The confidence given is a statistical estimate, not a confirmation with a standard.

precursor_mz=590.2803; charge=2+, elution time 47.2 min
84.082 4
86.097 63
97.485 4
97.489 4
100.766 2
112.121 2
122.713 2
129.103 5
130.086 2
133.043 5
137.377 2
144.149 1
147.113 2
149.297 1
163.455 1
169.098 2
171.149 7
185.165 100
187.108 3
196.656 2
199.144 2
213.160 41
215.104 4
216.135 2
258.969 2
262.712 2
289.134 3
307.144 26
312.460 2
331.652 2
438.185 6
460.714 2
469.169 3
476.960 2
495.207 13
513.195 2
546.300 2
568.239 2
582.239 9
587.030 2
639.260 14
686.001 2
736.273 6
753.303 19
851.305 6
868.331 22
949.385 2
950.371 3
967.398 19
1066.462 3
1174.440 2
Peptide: LVVDNGSGMC(cam)K 65%; alternatively IVVDNGSGMC(cam)K 30%
The sequence fits with Ile and with Leu.
Peaks accounted for (best match): 147.113 is y1, 307.144 is y2, 438.185 is y3, 495.207 is y4, 582.239 is y5, 639.260 is y6, 753.303 is y7, 868.331 is y8, 967.398 is y9, 1066.462 is y10, 213.160 is b2, 129.103 is y1-H2O, 130.086 is y1-NH3, 289.134 is y2-H2O, 736.273 is y7-NH3, 851.305 is y8-NH3, 949.385 is y9-H2O, 950.371 is y9-NH3, 185.165 is a2, 171.149 is int(VV-CO), 187.108 is int(VD-CO), 199.144 is int(VV), 215.104 is int(VD), 84.082 is Imm-K-NH3, 86.097 is Imm-L/I, 133.043 is Imm-C(cam)

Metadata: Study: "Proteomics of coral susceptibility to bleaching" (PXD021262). Sample conditions: organism: Montipora capitata; material: coral tissue and skeletal matrix. The proteins had been digested by trypsin. Acquisition: HCD on Q Exactive.